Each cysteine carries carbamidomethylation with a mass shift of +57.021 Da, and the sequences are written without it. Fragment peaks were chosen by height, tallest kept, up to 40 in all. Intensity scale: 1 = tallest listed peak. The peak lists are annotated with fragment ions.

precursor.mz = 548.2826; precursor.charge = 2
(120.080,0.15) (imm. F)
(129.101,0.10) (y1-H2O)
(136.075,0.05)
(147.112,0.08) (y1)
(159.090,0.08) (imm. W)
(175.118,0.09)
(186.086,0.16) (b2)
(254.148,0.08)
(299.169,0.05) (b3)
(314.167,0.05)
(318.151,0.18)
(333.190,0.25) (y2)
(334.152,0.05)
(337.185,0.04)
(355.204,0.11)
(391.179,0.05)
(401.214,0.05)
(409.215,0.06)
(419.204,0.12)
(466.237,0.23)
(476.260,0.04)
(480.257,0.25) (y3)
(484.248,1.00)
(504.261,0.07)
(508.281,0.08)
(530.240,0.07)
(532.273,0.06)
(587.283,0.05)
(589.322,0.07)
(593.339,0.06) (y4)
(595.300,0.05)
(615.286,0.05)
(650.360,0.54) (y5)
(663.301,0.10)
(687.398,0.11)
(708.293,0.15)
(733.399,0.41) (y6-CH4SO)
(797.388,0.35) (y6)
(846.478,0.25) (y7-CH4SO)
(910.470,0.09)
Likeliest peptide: ANLM[+15.9949]GLFWK
P(correct): 99%
Modified residues: oxidation on M4
Theoretical neutral mass: 1094.5583 Da
Precursor error: -7.0 ppm
Source protein: NADH-cytochrome b5 reductase (PPAR00522_LOCUS2090, A0A7S0ULK4)
Protein positions: 219-227
Residues the ladder does not order: A1-N2

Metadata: The sample was prepared from Polytomella sp. SAG 198.80. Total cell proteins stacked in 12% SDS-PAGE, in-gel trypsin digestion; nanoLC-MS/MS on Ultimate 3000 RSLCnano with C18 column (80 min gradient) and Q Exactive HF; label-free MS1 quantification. The sample: strain: SAG 198.80; material: cells; medium: HAP medium with acetate (1 gC/L); time: exponential growth phase. Peptides were produced with trypsin as the protease. Mass spectrometer used: Q Exactive HF.